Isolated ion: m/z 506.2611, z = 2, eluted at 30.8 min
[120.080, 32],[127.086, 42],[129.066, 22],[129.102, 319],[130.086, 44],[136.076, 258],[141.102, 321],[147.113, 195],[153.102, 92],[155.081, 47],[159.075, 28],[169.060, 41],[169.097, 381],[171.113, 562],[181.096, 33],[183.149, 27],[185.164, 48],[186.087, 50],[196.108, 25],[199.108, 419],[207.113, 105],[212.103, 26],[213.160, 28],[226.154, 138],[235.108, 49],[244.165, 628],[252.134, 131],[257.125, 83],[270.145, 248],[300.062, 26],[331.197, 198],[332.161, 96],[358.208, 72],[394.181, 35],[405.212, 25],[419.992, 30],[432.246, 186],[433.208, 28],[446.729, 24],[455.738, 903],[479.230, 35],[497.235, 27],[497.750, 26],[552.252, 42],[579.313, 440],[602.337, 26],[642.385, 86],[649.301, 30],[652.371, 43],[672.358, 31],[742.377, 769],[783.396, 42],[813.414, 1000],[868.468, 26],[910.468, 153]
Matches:
#1 TPAYFTSPK (confidence 0.99)
Modified residues: none | Chemical formula: C48H70N10O14 | Error: +0.3 ppm | Intensity explained: 88% | Bonds covered: 8 of 8 | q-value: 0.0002 | Residues the ladder does not order: none
Peak assignments: 147.11: y1; 244.17: y2; 331.20: y3; 432.25: y4; 579.31: y5; 742.38: y6; 813.41: y7; 910.47: y8; 455.74: y8++; 199.11: b2; 270.15: b3; 433.21: b4; 129.10: y1-H2O; 130.09: y1-NH3; 226.15: y2-H2O; 446.73: y8-H2O++; 181.10: b2-H2O; 252.13: b3-H2O; 171.11: a2; 405.21: a4; 497.75: precursor-NH3++; 141.10: internal PA-CO; 169.10: internal PA; 207.11: internal AY-CO; 235.11: internal AY; 332.16: internal PAY; 479.23: internal PAYF; 120.08: F immonium; 136.08: Y immonium

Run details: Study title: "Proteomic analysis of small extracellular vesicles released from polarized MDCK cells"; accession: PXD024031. Sampled organism(s): Canis lupus familiaris. Conditions of this sample: strain: MDCK; material: small extracellular vesicles (100,000 g pellet) from conditioned medium; medium: culture medium without fetal bovine serum. Peptides were produced with trypsin as the protease. The instrument was Q Exactive.